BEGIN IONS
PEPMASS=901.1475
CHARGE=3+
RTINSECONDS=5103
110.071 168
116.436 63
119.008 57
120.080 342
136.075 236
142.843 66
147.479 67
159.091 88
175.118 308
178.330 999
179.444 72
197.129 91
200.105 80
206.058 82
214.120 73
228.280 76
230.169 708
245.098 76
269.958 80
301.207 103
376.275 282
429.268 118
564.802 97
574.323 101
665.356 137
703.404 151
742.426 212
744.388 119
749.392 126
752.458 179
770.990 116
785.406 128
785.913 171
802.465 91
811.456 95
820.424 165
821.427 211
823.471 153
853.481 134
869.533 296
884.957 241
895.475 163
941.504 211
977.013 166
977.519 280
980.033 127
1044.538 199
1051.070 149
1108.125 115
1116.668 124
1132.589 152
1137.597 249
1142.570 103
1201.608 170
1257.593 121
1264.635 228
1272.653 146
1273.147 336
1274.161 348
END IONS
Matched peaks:
120.080  immonium F
159.091  immonium W
175.118  y(1)+
230.169  cleaved tag
301.207  b(1)+
429.268  b(2)+
564.802  b(7)++
744.388  b(4)+
749.392  y(6)+
785.406  b(11)++
785.913  b(11)++ 13C
820.424  y(7)+
884.957  b(13)++
895.475  precursor-NH3+++
941.504  b(14)++
977.013  b(15)++
977.519  b(15)++ 13C
1044.538  y(9)-NH3+
1132.589  y(10)+
Shortlist: {"(+229.16)-AQWEVERAELQAQIAFLQGER": "high"}
PTMs: a TMT 6/10/11-plex tag on the N-terminus
Molecular formula: C117[13C]4H190N33[15N]O36
Calculated monoisotopic mass: 2700.4187 Da
Cleavages seen: 9 of 20
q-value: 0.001
Protein: Striatin (STRN, O43815)
Location: 68-88
Precursor neutral mass: 2700.421 Da
Order not shown by the fragments: W3-E4, V5-R7, A8-Q11, A12-Q13, F16-E20

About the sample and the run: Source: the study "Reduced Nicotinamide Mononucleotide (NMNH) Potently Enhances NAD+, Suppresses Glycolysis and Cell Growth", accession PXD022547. The specimen is from Homo sapiens. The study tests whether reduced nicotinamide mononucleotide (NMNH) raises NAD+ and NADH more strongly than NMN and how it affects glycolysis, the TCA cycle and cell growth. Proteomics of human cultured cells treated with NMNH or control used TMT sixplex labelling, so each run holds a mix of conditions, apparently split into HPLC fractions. The sample: material: cultured cells. The protein sample was treated with trypsin for digestion. Acquisition details: instrument Orbitrap Fusion Lumos, fragmentation HCD.